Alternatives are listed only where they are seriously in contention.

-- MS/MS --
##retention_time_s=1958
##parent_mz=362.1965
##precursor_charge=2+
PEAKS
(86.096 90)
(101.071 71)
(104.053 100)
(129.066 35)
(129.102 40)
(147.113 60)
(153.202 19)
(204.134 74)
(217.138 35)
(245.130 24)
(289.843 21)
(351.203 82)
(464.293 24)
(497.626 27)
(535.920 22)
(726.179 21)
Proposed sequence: GAMLFGK
P(correct): 99%
Alternative assignments: -
Chemical formula: C33H54N8O8S
Mass error: -0.1 ppm
Bonds covered: 5 of 6
Measured neutral mass: 722.378 Da
Order taken from the database: G1-A2
What each peak is: {"imm L/I": 86.096, "a2": 101.071, "imm M": 104.053, "b2": 129.066, "y1-H2O": 129.102, "y1": 147.113, "y2": 204.134, "int ML-CO": 217.138, "int ML": 245.130, "y3": 351.203, "y4": 464.293}

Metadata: Sample: Arabidopsis thaliana. The sample: material: seedlings; time: 1 week old; genotype: wild type; treatment: GFP-Trap pull-down; extract: GFP-Trap immunoprecipitate, on-bead digest. The digesting enzyme was trypsin. Instrument: Orbitrap Eclipse; fragmentation: HCD.